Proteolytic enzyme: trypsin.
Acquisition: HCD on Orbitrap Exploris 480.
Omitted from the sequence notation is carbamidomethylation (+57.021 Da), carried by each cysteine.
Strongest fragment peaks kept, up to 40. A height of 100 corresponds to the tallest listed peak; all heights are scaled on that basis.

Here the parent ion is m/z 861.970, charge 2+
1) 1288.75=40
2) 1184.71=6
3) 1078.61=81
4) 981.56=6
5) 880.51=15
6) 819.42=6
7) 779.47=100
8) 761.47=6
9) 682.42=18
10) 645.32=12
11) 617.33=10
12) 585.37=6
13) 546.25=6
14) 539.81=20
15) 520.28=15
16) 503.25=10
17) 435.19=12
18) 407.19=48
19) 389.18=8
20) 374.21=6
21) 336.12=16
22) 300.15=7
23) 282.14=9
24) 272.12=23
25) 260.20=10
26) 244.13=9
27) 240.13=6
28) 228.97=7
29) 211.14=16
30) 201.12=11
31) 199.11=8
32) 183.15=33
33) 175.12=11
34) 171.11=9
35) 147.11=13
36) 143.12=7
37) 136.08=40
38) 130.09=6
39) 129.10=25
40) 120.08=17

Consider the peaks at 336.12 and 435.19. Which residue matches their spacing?
The difference is 99.07, which corresponds to valine (V), residue mass 99.07.

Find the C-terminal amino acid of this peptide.
Lysine [K].

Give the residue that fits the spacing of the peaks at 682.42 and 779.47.
It works out to 97.05, which fits proline (P) (residue mass 97.05).

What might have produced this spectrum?
- YN[+0.9840]GVPIPTTPPPLDLK: very strong, 98%

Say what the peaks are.
129.10 -> y1-18; 130.09 -> y1-17; 136.08 -> Imm-Y; 147.11 -> y1; 171.11 -> internal PT-28; 183.15 -> internal PI-28; 199.11 -> internal PT; 211.14 -> internal PI; 260.20 -> y2; 272.12 -> internal N[+0.9840]GV; 282.14 -> internal PTT-18; 300.15 -> internal PTT; 336.12 -> b3; 407.19 -> a4; 435.19 -> b4; 520.28 -> internal PPPLD; 539.81 -> y10^2+; 617.33 -> a6; 645.32 -> b6; 682.42 -> y6; 779.47 -> y7; 880.51 -> y8; 981.56 -> y9; 1078.61 -> y10; 1288.75 -> y12

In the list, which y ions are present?
y1, y2, y6, y7, y8, y9, y10 and y12.

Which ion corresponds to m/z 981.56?
m/z 981.56 represents y9, namely the last 9 residues (TTPPPLDLK), charge 1+.